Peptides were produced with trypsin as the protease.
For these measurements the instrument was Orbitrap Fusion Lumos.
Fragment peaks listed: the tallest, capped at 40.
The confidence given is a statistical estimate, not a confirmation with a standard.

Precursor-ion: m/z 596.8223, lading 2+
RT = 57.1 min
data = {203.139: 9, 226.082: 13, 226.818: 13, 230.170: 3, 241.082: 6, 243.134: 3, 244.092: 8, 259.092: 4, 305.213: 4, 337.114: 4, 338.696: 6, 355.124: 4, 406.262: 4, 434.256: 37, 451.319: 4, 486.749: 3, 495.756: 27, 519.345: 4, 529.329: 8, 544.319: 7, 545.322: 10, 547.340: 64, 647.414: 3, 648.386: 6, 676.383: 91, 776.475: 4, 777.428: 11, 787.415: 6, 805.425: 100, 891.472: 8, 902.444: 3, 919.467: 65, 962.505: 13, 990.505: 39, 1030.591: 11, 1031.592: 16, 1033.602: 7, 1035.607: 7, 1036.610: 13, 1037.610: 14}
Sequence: (tmtpro)-ELEENAIA (almost certain, 99%)
Chemical formula: C45[13C]7H86N10[15N]2O19
Precursor error: -0.6 ppm
Backbone bonds with an ion: 6 of 7
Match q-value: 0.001
Observed mass: 1191.630 Da
Annotation:
- y2, 203.139
- internal-EN-H2O, 226.082
- internal-EE-H2O, 241.082
- internal-LE, 243.134
- internal-EN, 244.092
- internal-EE, 259.092
- tag ion, 305.213
- a1, 406.262
- b1, 434.256
- a2, 519.345
- b2-H2O, 529.329
- b2, 547.340
- a3, 648.386
- b3, 676.383
- a4, 777.428
- b4-H2O, 787.415
- b4, 805.425
- a5, 891.472
- b5-NH3, 902.444
- b5, 919.467
- a6, 962.505
- b6, 990.505